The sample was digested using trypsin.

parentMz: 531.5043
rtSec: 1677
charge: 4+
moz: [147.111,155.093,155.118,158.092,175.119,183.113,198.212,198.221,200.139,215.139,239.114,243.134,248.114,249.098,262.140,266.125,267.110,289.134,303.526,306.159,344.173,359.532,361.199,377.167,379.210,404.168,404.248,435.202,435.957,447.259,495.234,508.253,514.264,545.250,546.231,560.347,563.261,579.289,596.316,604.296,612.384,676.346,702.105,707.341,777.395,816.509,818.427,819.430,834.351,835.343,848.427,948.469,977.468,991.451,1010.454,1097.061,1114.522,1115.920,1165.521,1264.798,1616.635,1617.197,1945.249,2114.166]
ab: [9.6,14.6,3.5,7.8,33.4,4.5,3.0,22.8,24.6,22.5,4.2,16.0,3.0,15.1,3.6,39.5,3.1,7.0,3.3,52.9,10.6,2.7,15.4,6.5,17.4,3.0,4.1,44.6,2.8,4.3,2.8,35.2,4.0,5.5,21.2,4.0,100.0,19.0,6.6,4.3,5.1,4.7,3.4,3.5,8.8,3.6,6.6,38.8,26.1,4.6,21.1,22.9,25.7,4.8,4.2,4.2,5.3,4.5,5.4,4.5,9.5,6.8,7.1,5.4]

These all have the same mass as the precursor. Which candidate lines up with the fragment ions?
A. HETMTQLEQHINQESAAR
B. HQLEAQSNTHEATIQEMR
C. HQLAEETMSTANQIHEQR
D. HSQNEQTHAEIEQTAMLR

B, which is HQLEAQSNTHEATIQEMR.

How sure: very strong
Annotation:
m/z 158.092: y1-NH3
m/z 175.119: y1
m/z 215.139: int(TI)
m/z 239.114: int(TH)
m/z 243.134: int(LE)
m/z 248.114: b2-H2O
m/z 249.098: b2-NH3
m/z 266.125: b2
m/z 267.110: int(HE)
m/z 289.134: y2-NH3
m/z 306.159: y2
m/z 361.199: b3-H2O
m/z 379.210: b3
m/z 435.202: y3
m/z 508.253: b4
m/z 545.250: y4-H2O
m/z 546.231: y4-NH3
m/z 563.261: y4
m/z 579.289: b5
m/z 676.346: y5
m/z 707.341: b6
m/z 777.395: y6
m/z 848.427: y7
m/z 977.468: y8
m/z 991.451: b9-H2O
m/z 1114.522: y9